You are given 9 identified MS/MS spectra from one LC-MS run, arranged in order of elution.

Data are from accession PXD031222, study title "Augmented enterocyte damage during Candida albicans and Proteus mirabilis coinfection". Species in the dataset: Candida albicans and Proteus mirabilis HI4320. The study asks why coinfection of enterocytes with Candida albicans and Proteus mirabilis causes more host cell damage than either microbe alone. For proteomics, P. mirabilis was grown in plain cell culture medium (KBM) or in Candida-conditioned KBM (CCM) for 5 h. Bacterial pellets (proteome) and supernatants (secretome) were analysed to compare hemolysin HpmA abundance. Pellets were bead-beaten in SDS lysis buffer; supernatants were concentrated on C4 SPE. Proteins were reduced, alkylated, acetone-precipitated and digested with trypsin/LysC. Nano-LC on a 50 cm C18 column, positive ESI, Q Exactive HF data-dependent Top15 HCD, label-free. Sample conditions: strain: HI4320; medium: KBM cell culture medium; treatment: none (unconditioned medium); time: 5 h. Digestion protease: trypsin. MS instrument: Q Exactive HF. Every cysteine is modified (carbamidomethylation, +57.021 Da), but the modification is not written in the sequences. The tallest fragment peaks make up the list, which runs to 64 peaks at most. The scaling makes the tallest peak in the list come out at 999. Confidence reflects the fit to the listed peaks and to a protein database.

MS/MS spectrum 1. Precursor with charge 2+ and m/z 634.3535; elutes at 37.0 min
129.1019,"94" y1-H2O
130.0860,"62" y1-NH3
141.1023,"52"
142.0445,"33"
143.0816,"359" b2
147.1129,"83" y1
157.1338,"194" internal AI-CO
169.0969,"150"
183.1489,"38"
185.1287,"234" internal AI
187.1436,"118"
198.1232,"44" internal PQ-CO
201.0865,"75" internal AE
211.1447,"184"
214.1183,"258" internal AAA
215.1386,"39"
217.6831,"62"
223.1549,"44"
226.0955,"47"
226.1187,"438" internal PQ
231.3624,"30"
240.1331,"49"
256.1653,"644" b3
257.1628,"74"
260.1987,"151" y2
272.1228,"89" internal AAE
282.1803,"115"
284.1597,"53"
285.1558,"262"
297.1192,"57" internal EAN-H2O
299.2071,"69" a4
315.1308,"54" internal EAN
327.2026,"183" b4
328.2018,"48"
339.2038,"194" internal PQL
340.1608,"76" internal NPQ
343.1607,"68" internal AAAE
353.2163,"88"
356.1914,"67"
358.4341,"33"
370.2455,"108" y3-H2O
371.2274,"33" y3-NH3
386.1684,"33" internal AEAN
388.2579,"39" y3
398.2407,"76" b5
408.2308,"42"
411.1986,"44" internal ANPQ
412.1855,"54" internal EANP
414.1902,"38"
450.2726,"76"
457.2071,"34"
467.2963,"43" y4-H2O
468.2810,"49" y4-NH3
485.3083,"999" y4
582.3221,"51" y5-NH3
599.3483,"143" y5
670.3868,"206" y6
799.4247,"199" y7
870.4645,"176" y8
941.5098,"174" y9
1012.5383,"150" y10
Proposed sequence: AAIAAAEANPQLK
Confidence: high, 99%

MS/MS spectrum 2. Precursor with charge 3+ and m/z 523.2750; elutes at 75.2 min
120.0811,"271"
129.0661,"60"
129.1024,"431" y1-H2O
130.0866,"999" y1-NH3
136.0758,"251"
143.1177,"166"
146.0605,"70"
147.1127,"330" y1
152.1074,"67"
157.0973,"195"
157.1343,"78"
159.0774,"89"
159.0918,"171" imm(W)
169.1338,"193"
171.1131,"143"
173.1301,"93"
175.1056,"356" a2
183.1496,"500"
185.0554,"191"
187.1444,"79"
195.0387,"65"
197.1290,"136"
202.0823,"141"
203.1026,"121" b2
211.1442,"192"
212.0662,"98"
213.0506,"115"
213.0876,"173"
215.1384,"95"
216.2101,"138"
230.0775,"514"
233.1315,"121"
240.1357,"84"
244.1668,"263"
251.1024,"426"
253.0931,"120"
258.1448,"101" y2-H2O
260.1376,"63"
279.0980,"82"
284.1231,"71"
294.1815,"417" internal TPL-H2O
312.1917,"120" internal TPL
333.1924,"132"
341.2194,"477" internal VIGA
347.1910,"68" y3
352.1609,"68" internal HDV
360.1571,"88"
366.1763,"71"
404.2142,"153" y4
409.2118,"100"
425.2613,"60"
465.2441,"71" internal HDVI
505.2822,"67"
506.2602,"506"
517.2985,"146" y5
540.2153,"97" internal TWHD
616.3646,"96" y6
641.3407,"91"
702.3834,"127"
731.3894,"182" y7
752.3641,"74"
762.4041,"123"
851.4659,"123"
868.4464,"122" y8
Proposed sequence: TTPLTWHDVIGAEK
Confidence: high, 99%

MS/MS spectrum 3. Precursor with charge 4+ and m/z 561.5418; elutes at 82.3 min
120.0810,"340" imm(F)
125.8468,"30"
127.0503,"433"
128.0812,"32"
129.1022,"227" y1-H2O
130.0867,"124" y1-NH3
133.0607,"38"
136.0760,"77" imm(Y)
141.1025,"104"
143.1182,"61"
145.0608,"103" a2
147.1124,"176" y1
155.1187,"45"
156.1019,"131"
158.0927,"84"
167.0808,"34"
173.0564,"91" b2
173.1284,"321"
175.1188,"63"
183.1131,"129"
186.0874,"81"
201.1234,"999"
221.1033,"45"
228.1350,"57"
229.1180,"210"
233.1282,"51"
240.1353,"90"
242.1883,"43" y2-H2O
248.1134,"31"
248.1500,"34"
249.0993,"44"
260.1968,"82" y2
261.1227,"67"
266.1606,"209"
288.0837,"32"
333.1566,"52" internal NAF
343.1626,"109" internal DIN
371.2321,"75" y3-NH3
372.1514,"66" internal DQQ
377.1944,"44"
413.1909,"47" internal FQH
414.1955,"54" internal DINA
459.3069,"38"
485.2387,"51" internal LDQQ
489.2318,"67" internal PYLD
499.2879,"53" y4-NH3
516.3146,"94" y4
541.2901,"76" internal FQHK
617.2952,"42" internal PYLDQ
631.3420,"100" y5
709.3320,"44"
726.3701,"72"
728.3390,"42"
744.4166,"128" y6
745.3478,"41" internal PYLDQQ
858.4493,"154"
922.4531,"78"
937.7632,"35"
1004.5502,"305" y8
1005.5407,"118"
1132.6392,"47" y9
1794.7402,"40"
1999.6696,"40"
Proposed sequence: GDIDINAFQHKPYLDQQIK
Confidence: fairly high, 90%

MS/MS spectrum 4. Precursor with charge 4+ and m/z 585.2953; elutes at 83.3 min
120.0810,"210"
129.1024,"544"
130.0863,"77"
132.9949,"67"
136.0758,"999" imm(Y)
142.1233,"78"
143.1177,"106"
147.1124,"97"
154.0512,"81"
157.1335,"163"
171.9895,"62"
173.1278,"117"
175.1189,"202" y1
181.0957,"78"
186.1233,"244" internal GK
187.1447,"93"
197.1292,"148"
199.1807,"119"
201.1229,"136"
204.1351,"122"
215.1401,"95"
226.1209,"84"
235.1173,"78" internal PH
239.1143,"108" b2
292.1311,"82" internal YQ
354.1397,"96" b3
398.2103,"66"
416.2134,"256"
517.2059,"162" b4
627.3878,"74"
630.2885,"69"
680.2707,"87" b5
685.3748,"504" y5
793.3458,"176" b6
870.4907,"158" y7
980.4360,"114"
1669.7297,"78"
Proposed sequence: THDYYLYQLDGVGKPHLYR
Confidence: fairly high, 90%

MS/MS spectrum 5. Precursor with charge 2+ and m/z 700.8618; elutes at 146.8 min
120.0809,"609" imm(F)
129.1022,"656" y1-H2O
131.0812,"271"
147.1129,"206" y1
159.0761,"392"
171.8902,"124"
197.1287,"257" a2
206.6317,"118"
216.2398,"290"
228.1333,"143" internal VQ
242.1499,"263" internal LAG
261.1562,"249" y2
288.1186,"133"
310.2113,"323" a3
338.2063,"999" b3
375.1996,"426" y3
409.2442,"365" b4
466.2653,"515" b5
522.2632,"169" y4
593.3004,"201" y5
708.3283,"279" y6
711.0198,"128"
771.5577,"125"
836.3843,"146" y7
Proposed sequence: [-17.0265]-QLLAGVQDAFNNK
Confidence: high, 99%

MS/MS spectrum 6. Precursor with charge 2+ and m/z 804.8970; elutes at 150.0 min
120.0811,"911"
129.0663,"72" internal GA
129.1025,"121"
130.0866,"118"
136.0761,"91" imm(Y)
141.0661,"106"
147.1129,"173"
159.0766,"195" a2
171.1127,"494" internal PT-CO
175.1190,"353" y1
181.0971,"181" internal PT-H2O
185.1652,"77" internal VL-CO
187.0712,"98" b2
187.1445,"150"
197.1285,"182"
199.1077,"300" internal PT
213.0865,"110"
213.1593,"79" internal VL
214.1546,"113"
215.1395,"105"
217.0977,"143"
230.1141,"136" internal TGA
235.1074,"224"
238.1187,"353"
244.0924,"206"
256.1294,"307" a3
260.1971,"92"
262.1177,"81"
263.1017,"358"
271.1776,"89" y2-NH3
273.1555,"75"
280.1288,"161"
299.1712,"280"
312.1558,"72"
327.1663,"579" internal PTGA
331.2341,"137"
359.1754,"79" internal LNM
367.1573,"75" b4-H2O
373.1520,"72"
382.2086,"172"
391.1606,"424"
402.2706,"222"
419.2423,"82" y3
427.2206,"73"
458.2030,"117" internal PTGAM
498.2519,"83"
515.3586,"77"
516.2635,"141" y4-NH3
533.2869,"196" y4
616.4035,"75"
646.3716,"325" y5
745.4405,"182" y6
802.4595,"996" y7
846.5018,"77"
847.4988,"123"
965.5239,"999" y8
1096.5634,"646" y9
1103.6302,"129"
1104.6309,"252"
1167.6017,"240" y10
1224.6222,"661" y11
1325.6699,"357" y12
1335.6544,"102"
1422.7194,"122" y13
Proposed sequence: GEPTGAMYGVLNMLR
Confidence: high, 99%
Looks chimeric with: FNQIGSLTETLAAIK [z=2] - y1 147.1129, y2 260.1971, b2 262.1177, y3 331.2341, y4 402.2706, y5 515.3586, y6 616.4035, y11 1103.6302

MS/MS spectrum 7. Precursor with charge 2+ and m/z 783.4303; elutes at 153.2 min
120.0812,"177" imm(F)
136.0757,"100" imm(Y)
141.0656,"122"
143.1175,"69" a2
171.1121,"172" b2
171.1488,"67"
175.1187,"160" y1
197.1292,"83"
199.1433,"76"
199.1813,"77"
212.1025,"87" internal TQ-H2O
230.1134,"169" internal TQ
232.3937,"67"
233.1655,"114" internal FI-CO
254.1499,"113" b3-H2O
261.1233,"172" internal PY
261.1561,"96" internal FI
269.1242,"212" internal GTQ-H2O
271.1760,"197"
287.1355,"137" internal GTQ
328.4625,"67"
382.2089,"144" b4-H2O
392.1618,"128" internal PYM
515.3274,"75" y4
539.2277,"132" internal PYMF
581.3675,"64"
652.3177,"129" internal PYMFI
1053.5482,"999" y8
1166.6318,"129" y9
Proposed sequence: LGTQLPYMFIINR
Confidence: fairly high, 90%

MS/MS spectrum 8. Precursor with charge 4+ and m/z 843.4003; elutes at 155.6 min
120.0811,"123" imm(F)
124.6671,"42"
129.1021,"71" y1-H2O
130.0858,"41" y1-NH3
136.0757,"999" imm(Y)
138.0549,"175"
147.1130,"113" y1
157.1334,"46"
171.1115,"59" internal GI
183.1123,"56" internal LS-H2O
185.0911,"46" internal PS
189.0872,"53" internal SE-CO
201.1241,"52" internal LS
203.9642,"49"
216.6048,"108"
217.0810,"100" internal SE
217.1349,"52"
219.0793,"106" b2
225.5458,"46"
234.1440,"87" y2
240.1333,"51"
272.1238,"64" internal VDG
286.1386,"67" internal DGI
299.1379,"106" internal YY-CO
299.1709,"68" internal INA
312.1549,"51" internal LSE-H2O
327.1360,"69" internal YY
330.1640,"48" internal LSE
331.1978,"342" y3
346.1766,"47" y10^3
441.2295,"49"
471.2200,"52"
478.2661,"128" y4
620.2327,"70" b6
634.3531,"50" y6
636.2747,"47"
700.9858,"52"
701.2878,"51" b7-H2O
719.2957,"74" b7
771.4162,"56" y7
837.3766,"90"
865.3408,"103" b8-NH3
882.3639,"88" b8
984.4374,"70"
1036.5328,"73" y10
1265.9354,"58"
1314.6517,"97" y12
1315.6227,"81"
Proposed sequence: AM[+15.9949]AENSVYYLSEVDGINAIMFGHAHGVFPSK
Confidence: fairly high, 90%

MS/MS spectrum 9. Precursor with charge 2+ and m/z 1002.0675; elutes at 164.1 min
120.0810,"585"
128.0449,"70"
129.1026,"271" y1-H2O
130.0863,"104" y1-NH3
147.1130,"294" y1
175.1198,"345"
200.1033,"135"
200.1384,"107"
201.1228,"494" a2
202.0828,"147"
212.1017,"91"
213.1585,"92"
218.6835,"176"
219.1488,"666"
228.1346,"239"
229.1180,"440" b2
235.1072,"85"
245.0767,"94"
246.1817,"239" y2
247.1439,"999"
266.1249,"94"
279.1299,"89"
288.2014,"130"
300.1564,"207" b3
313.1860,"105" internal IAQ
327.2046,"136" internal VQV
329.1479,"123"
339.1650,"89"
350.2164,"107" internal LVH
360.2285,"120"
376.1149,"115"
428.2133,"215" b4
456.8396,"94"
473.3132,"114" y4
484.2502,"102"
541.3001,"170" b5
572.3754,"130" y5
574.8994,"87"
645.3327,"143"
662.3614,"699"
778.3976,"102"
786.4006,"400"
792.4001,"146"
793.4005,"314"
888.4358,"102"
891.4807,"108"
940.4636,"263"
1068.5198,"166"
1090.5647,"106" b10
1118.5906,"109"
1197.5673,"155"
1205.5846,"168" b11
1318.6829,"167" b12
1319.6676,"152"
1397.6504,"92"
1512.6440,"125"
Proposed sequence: DIAQLVHQGQDLIVQVVK
Confidence: high, 99%
Looks chimeric with: VFIMDEAEQFMPNYLR [z=2] - y1 175.1198, b2 247.1439, y2 288.2014, b3 360.2285, y5 662.3614, y6 793.4005, y9 1197.5673, y11 1397.6504